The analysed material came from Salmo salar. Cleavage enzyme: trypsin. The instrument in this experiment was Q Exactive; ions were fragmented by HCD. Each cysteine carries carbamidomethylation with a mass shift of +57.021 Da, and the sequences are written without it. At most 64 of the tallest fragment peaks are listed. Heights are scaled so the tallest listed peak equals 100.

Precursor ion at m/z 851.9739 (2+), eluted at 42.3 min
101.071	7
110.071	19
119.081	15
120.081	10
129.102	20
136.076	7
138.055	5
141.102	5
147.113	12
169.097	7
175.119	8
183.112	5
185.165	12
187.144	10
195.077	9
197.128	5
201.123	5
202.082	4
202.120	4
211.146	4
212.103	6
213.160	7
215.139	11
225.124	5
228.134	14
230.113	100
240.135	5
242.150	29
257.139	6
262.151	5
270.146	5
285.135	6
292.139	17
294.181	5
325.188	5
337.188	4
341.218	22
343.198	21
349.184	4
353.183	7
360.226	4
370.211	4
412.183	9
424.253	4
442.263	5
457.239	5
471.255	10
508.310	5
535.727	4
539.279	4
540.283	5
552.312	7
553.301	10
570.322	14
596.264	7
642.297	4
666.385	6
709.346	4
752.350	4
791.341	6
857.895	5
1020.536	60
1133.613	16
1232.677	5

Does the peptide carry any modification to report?
None.

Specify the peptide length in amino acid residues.
It contains 16 residues.

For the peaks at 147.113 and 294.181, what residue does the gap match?
The step is 147.068; phenylalanine (F) has residue mass 147.068 and matches it.

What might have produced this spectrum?
TQIQVLPAGGETTLFK
Estimated probability: 99%

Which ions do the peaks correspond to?
147.113 -> y1 +K | 294.181 -> y2 +F | 508.310 -> y4 +TL | 1020.536 -> y10 | 1133.613 -> y11 +L | 1232.677 -> y12 +V | 230.113 -> b2 +TQ | 343.198 -> b3 +I | 471.255 -> b4 +Q | 570.322 -> b5 +V | 129.102 -> y1-18 | 212.103 -> b2-18 | 325.188 -> b3-18 | 552.312 -> b5-18 | 553.301 -> b5-17 | 666.385 -> b6-17 | 202.120 -> a2 | 141.102 -> internal PA-28 | 169.097 -> internal PA | 185.165 -> internal VL-28 | 187.144 -> internal TL-28 | 197.128 -> internal TL-18 | 211.146 -> internal LP | 213.160 -> internal VL | 215.139 -> internal TL | 228.134 -> internal QV | 242.150 -> internal QI | 341.218 -> internal IQV | 370.211 -> internal QIQ | 412.183 -> internal PAGGE | 101.071 -> immonium Q | 120.081 -> immonium F

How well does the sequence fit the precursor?
Calculated m/z: 851.9723; error: +1.8 ppm.

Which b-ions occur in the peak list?
b2, b3, b4 and b5.

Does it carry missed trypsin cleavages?
Zero.

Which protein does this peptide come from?
Macrophage-capping protein (LOC106568976, A0A1S3LWQ4), residues 319 to 334 (shared; other genes: 2).